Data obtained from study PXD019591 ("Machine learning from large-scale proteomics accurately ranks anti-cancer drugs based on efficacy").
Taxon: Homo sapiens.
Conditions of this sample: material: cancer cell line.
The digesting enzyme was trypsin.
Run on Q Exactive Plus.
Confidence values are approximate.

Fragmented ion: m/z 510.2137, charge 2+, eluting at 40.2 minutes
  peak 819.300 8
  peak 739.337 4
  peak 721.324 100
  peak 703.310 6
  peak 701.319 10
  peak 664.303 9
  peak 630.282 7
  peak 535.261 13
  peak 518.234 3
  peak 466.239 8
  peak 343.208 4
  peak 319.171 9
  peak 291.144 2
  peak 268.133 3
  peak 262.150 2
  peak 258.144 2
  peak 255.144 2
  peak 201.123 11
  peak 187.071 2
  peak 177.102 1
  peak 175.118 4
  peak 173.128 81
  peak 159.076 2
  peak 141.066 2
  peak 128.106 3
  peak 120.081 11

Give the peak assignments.
m/z 175.118: y1 +R
m/z 262.150: y2 +S
m/z 319.171: y3 +G
m/z 466.239: y4 +F
m/z 819.300: y7 +GES[Phospho]
m/z 201.123: b2 +SL
m/z 258.144: b3 +G
m/z 535.261: y5-H3PO4
m/z 268.133: y5-H3PO4++
m/z 664.303: y6-H3PO4
m/z 721.324: y7-H3PO4
m/z 173.128: a2
m/z 159.076: GE-CO internal
m/z 187.071: GE internal
m/z 120.081: immonium F

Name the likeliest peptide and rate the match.
1) SLGES[Phospho]FGSR (99%)

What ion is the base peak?
mz=721.324; ion=y7-H3PO4; description=the last 7 residues (GESFGSR), charge 1+ after loss of phosphoric acid

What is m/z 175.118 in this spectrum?
mz=175.118; ion=y1; description=the last residue (R), charge 1+

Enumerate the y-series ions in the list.
y1, y2, y3, y4 and y7.

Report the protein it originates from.
ADP-ribosylation factor GTPase-activating protein 2 (ARFGAP2, Q8N6H7), residues 364 to 372.